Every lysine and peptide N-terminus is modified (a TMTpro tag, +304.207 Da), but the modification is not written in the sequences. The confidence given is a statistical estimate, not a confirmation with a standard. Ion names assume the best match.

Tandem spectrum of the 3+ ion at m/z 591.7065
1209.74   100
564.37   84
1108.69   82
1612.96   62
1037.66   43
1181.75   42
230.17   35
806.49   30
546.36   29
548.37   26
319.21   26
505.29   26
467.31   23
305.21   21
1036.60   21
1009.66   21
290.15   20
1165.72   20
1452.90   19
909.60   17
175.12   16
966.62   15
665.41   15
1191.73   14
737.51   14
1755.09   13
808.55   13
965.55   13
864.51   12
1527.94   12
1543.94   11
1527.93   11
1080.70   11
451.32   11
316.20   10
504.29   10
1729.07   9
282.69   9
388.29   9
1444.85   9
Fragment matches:
282.69  y2^2
305.21  intact tag
451.32  y1
546.36  y2-18
564.37  y2
665.41  y3
737.51  b1
808.55  b2
864.51  y6
909.60  b3
965.55  y7
966.62  b4
1009.66  a5
1036.60  y8
1037.66  b5
1080.70  a6
1108.69  b6
1181.75  a7
1191.73  b7-18
1209.74  b7
Likeliest peptide: KATGAATP[Oxidation]K
Probability: 90%
PTMs: oxidation on P8; Calculated mass: 1772.0978 Da; Bonds covered: 8 of 8; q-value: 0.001; Neutral mass: 1772.098 Da; Stretches of unproven order: none

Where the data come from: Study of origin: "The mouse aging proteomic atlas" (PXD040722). The sample is from Mus musculus. Sample details: strain: C57BL/6J; genotype: wild type; mixed in run: ages 6, 15, 24 and 30 months. Digestion enzyme: trypsin. Run on Orbitrap Fusion Lumos.